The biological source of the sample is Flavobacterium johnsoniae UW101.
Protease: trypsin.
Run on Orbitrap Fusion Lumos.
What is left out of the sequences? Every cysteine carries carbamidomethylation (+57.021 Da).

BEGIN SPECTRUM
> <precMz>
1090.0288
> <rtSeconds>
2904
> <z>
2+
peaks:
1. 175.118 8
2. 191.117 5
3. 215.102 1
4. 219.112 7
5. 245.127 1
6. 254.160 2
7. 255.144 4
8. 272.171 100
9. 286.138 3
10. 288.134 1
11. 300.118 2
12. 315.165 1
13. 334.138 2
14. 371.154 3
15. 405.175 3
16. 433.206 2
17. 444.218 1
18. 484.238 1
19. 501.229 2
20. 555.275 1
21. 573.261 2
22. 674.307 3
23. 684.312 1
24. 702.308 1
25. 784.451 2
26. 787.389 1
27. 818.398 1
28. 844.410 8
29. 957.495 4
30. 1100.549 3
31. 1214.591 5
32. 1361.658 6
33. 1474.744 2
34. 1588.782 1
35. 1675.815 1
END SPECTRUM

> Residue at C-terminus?
The residue is arginine (R).

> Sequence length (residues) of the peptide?
It contains 20 residues.

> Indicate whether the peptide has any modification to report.
Yes. Modification entry: methylation on E11.

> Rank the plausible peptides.
FAVDASNLFNE[Methyl]IGLTEGDPR, probability 90%

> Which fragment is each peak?
175.118	y1
191.117	a2
215.102	internal VD
219.112	b2
254.160	y2-H2O
255.144	y2-NH3
272.171	y2
286.138	internal AVD
315.165	internal SNL
405.175	internal FNE[Methyl]
433.206	b4
444.218	y4
573.261	y5
674.307	y6
787.389	y7
818.398	b8
844.410	y8
957.495	y9
1100.549	y10
1214.591	y11
1361.658	y12
1474.744	y13
1588.782	y14
1675.815	y15